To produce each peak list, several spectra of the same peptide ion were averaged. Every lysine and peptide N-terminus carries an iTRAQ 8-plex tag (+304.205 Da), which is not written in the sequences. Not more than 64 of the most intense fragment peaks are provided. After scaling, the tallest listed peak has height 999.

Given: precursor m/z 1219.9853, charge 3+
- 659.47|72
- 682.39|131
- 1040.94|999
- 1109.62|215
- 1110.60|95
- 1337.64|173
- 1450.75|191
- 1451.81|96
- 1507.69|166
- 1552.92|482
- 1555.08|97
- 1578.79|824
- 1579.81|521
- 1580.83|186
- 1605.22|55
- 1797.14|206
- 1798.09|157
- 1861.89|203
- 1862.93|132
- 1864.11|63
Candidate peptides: {"DFDNIAEVELGAPWPFPPLEATATLAHK": 0.90}
Modifications: only the fixed ones | Theoretical neutral mass: 3656.9340 Da | Explained intensity: 92% | Backbone bonds with an ion: 9 of 27 | Protein: Plastid-lipid-associated protein 6, chloroplastic (PAP6, Q9LW57) | Protein positions: 182-209 | Organism: Arabidopsis thaliana | Order not fixed by the main ion series: D1-D3, N4-E7, V8-E9, P13-W14, P15-F16, P17-L25, A26-K28
Fragment assignments:
y3: 659.47
b3: 682.39
y16^2: 1040.94
b7: 1109.62
b7 iso1: 1110.60
b9: 1337.64
b10: 1450.75
b10 iso1: 1451.81
b11: 1507.69
y12: 1552.92
b12: 1578.79
b12 iso1: 1579.81
y14: 1797.14
y14 iso1: 1798.09
b14: 1861.89
b14 iso1: 1862.93

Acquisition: Sample species: Arabidopsis thaliana. Fragmentation | CID. Fragments were measured at unit resolution, so match them within 0.5 m/z.